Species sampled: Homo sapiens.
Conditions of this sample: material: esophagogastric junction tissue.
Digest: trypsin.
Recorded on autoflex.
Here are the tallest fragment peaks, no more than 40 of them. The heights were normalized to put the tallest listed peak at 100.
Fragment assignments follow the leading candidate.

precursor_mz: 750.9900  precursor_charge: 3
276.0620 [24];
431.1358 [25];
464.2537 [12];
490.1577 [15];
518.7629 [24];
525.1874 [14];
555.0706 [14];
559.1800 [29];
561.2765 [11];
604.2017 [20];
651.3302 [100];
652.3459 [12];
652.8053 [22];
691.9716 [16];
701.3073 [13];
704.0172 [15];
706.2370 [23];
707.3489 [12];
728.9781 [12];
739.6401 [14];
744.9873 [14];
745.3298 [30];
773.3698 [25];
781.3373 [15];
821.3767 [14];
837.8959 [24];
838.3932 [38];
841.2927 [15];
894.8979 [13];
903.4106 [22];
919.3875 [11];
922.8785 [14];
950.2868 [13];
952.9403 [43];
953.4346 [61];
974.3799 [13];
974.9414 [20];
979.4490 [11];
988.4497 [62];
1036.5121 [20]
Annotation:
1036.5121: y9
518.7629: y9 2+
651.3302: y12 2+
773.3698: y14 2+
837.8959: y15 2+
952.9403: y17 2+
988.4497: y18 2+
276.0620: b2
706.2370: b6
950.2868: b8
707.3489: y13-NH3 2+
979.4490: y18-H2O 2+
559.1800: b5-H2O
744.9873: prec-H2O 3+
745.3298: prec-NH3 3+
838.3932: y15 2+ M+1
953.4346: y17 2+ M+1
Suggested sequence: DC(cam)ATEEDEPPAPELHQDAAR
Assignment confidence: highly likely, 90%
Modified residues: carbamidomethylation on C2
Molecular formula: C91H139N27O38S
Calculated mass: 2249.9495 Da
Cleavages seen: 6 of 19
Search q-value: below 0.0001
From protein: TBC1 domain family member 9B (TBC1D9B, Q66K14)
Position in protein: 1078-1097
Taxon: Homo sapiens
Observed mass: 2249.948 Da
Residues the ladder does not order: D1-C2, T4-E5, D7-E8, P9-A11, P12-R20